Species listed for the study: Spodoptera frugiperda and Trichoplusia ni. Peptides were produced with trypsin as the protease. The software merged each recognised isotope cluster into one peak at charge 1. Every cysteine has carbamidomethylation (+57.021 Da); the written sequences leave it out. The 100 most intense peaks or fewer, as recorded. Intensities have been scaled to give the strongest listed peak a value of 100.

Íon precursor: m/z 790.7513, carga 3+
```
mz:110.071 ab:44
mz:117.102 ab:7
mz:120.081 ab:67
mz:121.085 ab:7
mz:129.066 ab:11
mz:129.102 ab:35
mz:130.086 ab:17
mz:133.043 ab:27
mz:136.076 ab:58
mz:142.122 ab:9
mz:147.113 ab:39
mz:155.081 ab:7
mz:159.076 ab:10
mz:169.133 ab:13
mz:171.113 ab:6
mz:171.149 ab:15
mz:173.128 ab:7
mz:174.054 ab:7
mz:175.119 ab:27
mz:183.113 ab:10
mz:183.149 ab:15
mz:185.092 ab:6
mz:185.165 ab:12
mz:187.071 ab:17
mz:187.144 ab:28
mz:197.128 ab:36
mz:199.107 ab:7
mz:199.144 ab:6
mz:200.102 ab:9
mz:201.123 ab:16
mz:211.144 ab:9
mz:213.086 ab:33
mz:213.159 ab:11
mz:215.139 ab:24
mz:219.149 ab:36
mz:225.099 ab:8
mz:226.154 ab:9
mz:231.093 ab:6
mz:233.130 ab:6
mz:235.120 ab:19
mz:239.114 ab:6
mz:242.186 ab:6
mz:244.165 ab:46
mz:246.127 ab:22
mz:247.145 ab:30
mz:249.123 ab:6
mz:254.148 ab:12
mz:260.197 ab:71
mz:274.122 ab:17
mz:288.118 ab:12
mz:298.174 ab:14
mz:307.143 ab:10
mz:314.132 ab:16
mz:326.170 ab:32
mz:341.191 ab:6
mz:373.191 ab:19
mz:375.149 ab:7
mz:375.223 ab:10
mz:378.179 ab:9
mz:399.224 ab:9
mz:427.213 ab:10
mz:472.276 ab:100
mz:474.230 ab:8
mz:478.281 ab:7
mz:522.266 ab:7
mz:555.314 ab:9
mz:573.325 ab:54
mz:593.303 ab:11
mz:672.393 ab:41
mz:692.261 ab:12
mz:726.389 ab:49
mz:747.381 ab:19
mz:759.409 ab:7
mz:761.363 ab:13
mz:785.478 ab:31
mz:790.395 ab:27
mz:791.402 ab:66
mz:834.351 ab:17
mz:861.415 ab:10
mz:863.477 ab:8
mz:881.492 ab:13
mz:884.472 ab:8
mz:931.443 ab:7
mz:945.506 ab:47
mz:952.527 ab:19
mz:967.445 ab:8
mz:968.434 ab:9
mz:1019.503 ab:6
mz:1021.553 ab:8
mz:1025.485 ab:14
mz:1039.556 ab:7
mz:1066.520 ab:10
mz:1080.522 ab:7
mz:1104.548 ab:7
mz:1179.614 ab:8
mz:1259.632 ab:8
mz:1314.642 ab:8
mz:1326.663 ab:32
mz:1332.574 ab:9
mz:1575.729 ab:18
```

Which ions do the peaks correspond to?
y_1 +K at 147.113 | y_2 +I at 260.197 | y_3 +D at 375.223 | y_4 +P at 472.276 | y_5 +T at 573.325 | y_6 +V at 672.393 | y_7 +L at 785.478 | y_8 +C at 945.506 | b_2 +FV at 247.145 | b_6++ at 341.191 | b_8 +TV at 881.492 | b_9 +A at 952.527 | b_10 +S at 1039.556 | b_13 +TGE at 1326.663 | y_1-H2O at 129.102 | y_1-NH3 at 130.086 | y_2-H2O at 242.186 | y_5-H2O at 555.314 | b_8-H2O at 863.477 | b_10-H2O at 1021.553 | b_12-H2O at 1179.614 | a_2 at 219.149 | internal AS at 159.076 | internal VA at 171.113 | internal TV-CO at 173.128 | internal TV-H2O at 183.113 | internal LP-CO at 183.149 | internal PD-CO at 185.092 | internal VL-CO at 185.165 | internal GE at 187.071 | internal TP at 199.107 | internal TV at 201.123 | internal LP at 211.144 | internal PD at 213.086 | internal VL at 213.159 | internal HS at 225.099 | internal PH at 235.120 | internal CL-CO at 246.127 | internal CL at 274.122 | internal TGE at 288.118 | internal VTP at 298.174 | internal TPD at 314.132 | internal PDI at 326.170 | internal VCL at 373.191 | internal STGE at 375.149 | internal PHSTV at 522.266 | internal PHSTVA at 593.303 | immonium H at 110.071 | immonium F at 120.081 | immonium C(cam) at 133.043 | immonium F M+1 at 121.085

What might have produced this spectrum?
FVLPHSTVASTGEVCLVTPDIK
ID confidence: confident

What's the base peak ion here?
m/z 472.276 is y_4: the last 4 residues (PDIK), charge 1+.

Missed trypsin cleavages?
No, none.